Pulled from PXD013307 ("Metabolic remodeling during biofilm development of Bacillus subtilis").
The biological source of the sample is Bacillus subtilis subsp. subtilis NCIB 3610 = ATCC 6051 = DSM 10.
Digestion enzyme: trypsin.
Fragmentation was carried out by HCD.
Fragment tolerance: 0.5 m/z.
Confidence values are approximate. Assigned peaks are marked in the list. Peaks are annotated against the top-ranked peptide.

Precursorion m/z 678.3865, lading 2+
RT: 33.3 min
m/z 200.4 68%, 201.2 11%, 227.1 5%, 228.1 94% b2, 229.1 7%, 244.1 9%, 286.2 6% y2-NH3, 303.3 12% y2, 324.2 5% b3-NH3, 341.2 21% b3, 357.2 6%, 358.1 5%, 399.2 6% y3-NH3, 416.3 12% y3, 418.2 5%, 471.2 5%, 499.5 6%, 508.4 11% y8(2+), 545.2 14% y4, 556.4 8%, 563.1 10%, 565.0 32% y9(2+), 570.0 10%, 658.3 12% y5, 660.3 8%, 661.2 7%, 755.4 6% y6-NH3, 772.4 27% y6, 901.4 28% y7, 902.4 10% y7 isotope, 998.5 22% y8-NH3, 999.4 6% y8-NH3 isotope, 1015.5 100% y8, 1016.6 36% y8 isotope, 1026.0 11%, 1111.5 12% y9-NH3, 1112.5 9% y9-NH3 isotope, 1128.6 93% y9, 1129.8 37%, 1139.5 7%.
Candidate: NIINENLEIKR (99%)
Modifications: none; Formula: C58H102N18O19; Error: +1.2 ppm; Explained intensity: 72%; Bonds covered: 8 of 10; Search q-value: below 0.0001; Protein match: Threonine--tRNA ligase 2 (thrZ, P18256); Protein positions: 129-139; Neutral mass: 1354.758 Da